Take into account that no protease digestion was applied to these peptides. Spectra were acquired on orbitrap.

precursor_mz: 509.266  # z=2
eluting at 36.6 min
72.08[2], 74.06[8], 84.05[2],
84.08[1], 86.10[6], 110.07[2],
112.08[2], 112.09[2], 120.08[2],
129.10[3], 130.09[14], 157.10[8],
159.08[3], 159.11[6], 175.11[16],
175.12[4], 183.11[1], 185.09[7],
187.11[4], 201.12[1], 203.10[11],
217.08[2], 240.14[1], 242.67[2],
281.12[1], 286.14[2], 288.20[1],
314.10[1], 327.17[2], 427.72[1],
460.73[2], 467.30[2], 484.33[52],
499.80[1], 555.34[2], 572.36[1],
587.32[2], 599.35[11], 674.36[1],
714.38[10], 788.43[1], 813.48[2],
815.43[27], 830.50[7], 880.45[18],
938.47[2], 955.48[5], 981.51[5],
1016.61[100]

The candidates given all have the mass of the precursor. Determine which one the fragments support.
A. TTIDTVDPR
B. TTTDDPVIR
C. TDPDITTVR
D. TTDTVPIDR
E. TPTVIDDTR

B, sequence TTTDDPVIR. Matched b and y fragment ions: 4 for A, 8 for B, 2 for C, 4 for D and 1 for E.

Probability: 0.99
What each peak is:
- 484.33: y4
- 815.43: y7
- 175.11: a2
- 203.10: b2
- 599.35: y5
- 714.38: y6
- 74.06: a1
- 185.09: b2-H2O
- 86.10: imm. L/I
- 175.12: y1
- 72.08: imm. V
- 286.14: b3-H2O
- 217.08: internal-TD
- 467.30: y4-NH3
- 242.67: y4^2+
- 112.09: imm. R-NH3
- 288.20: y2